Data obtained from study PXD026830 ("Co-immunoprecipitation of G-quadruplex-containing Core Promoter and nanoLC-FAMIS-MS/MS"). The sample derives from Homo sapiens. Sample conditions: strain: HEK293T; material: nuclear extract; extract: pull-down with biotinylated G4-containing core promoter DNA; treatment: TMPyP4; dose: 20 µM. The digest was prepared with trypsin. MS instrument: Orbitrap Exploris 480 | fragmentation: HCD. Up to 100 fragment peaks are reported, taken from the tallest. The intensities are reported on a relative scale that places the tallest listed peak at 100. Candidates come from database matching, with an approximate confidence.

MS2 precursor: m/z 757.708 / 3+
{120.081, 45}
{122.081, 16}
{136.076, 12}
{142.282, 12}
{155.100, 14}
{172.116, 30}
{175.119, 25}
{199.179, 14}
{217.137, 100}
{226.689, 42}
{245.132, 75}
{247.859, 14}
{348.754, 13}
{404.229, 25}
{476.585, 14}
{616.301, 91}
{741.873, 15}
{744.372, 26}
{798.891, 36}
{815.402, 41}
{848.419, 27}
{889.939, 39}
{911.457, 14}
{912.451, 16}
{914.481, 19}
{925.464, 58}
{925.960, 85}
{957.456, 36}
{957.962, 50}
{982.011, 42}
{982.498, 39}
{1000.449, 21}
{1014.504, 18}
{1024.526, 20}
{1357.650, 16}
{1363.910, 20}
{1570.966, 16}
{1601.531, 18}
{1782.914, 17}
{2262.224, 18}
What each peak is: imm(F) (120.081); y1 (175.119); a2 (217.137); b2 (245.132); y3 (404.229); y5 (616.301); y6 (744.372); y14++ (798.891); y7 (815.402); y15++ (848.419); y8 (914.481); y17-CH4SO++ (925.464); y17-CH4SO++ 13C (925.960); y17++ (957.456); y17++ 13C (957.962); b9 (1024.526); b12 (1357.650)
Proposed sequence: MLIAM(ox)VDVIFADVAQPDQTR, carrying a sodium ion in place of a proton (+21.982 Da) at an undetermined site (confidence 0.90)
Protein: rRNA 2'-O-methyltransferase fibrillarin (FBL, P22087); Location: 225-244; Taxon: Homo sapiens; Neutral mass: 2270.102 Da